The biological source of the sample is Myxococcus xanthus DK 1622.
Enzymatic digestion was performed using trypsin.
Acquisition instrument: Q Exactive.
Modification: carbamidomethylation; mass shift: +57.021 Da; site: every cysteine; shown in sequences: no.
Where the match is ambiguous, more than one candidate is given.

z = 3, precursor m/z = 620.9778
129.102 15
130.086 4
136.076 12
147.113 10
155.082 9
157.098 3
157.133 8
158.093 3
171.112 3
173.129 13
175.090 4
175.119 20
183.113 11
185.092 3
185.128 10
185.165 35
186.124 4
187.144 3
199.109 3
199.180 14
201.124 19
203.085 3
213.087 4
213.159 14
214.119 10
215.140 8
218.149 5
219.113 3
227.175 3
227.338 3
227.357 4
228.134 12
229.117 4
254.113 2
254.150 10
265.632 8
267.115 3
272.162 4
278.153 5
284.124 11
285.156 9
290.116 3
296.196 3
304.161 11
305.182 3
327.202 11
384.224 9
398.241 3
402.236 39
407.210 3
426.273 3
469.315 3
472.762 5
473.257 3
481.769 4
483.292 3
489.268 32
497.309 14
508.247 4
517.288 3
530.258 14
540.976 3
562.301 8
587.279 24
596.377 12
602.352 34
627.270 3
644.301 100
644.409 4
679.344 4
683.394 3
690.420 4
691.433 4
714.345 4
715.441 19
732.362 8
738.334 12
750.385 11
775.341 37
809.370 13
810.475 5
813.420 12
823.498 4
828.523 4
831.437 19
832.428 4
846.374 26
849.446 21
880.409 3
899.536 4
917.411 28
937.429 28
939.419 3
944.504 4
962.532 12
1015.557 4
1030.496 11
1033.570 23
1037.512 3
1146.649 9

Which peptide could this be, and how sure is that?
LSAMLDTVLAAMGGPEER (0.99)

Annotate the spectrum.
175.119 = y1, 304.161 = y2, 530.258 = y4, 265.632 = y4++, 587.279 = y5, 644.301 = y6, 775.341 = y7, 846.374 = y8, 917.411 = y9, 1030.496 = y10, 201.124 = b2, 272.162 = b3, 732.362 = b7, 831.437 = b8, 944.504 = b9, 1015.557 = b10, 158.093 = y1-NH3, 627.270 = y6-NH3, 183.113 = b2-H2O, 254.150 = b3-H2O, 714.345 = b7-H2O, 813.420 = b8-H2O, 173.129 = a2, 284.124 = internal GPE, 290.116 = internal SAM
Probably mixed in: LVGGVAVINVGAATETEMK, 3+, precursor 620.34. Ions: 147.113 = y1, 213.159 = b2, 278.153 = y2, 327.202 = b4, 426.273 = b5, 497.309 = b6, 508.247 = y4, 596.377 = b7, 738.334 = y6, 809.370 = y7, 880.409 = y8, 937.429 = y9